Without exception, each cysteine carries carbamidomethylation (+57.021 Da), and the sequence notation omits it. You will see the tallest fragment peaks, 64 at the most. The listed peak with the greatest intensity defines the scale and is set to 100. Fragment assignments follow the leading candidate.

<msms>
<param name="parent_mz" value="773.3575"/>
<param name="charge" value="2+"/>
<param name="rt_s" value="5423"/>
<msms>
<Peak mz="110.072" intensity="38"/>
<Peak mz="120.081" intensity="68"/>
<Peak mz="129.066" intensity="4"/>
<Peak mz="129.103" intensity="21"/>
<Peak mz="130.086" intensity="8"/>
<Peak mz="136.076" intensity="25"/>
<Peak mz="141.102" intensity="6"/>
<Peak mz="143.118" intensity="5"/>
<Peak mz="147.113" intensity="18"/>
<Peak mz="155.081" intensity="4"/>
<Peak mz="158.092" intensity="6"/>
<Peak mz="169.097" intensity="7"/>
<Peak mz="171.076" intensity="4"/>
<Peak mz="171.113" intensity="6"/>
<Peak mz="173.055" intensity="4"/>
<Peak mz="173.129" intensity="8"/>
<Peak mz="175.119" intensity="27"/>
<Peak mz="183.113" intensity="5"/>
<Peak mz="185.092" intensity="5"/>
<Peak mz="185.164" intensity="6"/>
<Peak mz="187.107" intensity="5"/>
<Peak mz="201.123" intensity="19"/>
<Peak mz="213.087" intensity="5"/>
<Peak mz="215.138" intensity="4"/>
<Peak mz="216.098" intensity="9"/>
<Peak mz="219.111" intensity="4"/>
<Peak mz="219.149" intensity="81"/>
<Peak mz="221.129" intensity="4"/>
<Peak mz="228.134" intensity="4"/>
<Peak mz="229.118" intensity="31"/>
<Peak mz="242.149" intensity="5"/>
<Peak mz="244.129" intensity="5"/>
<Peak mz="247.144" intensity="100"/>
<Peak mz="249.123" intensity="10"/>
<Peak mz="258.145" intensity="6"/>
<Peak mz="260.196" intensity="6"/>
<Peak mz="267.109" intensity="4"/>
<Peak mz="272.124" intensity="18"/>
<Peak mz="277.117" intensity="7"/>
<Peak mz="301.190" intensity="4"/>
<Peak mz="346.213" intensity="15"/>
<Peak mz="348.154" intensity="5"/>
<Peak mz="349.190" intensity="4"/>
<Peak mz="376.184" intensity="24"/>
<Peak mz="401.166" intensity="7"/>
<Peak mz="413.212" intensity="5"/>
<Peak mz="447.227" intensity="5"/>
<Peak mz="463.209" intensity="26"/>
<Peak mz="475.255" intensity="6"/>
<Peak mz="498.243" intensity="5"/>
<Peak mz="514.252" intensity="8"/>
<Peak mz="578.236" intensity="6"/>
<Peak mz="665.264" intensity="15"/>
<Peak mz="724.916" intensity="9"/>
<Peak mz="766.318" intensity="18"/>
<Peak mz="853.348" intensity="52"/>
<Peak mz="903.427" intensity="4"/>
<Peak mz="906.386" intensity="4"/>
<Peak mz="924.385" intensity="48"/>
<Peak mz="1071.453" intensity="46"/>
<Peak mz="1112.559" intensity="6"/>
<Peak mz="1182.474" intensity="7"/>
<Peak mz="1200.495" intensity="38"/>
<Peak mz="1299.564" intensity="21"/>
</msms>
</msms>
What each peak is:
| m/z | ion |
|---|---|
| 175.119 | y1 +R |
| 463.209 | y3 +CQ |
| 578.236 | y4 +D |
| 665.264 | y5 +S |
| 766.318 | y6 +T |
| 853.348 | y7 +S |
| 924.385 | y8 +A |
| 1071.453 | y9 +F |
| 1200.495 | y10 +E |
| 1299.564 | y11 +V |
| 247.144 | b2 +VF |
| 346.213 | b3 +V |
| 475.255 | b4 +E |
| 158.092 | y1-NH3 |
| 219.149 | a2 |
| 201.123 | internal VE-CO |
| 219.111 | internal FA |
| 229.118 | internal VE |
| 249.123 | internal EF-CO |
| 277.117 | internal EF |
| 348.154 | internal EFA |
| 376.184 | internal FVE |
| 447.227 | internal VEFA |
| 120.081 | F immonium |
Assignment: VFVEFASTSDCQR
Confidence in the match: 0.99
Also possible: n/a
Mods: only the fixed ones
Molecular formula: C66H100N18O23S
Mass error: +4.9 ppm
Explained intensity: 68%
Bonds covered: 10 of 12
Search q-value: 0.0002
Protein: Splicing factor U2AF 65 kDa subunit (uaf-1, P90978)
Taxon: Caenorhabditis elegans
Order not fixed by the main ion series: V1-F2, C11-Q12

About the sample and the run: Organisms in this study: Caenorhabditis elegans and Homo sapiens. Digestion of the proteins employed trypsin. Instrument: Q Exactive HF, HCD.